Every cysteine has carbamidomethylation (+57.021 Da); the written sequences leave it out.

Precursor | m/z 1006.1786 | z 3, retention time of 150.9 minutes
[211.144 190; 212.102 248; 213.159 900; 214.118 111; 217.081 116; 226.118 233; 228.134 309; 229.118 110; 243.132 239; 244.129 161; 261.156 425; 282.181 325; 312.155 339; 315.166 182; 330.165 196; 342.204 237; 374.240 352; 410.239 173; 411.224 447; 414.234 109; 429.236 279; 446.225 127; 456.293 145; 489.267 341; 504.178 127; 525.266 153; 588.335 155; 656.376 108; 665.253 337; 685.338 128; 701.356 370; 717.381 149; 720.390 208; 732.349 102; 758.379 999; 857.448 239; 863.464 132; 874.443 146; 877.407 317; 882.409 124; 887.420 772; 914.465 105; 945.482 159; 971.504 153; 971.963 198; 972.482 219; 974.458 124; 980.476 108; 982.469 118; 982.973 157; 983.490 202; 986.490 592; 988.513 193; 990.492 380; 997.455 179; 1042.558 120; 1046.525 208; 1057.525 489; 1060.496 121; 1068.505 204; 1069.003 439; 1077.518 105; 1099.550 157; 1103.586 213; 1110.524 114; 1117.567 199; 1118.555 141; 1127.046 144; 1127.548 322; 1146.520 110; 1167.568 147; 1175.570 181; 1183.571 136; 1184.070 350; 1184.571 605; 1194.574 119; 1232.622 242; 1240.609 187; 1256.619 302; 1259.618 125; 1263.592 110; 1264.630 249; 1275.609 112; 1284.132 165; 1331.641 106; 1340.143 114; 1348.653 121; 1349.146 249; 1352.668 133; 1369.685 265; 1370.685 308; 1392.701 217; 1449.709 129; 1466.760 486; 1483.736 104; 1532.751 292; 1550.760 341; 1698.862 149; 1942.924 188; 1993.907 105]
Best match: VVFDYLHATAFQGTPLAQAVEGPSENVR (near certain, 99%)
PTMs: none; Chemical formula: C136H206N36O42; Monoisotopic mass: 3015.5090 Da; Mass error: +1.6 ppm; Matched intensity: 32%; Bonds covered: 14 of 27; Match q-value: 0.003; Protein match: Cytochrome b-c1 complex subunit 1, mitochondrial (Uqcrc1, Q9CZ13); Position in protein: 182-209; Organism: Mus musculus; Termini: one end was not made by the enzyme; Order not fixed by the main ion series: V1-H7, P15-L16, A17-Q18, P23-R28
Annotated peaks: 758.379 y7 | 887.420 y8 | 986.490 y9 | 1057.525 y10 | 1466.760 y14 | 701.356 y6 | 1550.760 b14 | 282.181 int(PLA) | 1256.619 y12 | 1532.751 b14-18 | 1264.630 b11 | 226.118 int(ATA-18) | 1392.701 b12 | 1046.525 b9 | 1117.567 b10 | 410.239 int(PLAQ) | 244.129 int(ATA) | 945.482 b8 | 1099.550 b10-18 | 971.504 b18-18^2 | 1167.568 y11-18 | 874.443 b7 | 1352.668 y13-17 | 1449.709 b13

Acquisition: Derived from Mus musculus. Conditions of this sample: genotype: wild type. Protease: trypsin. Acquisition: HCD on Q Exactive Plus.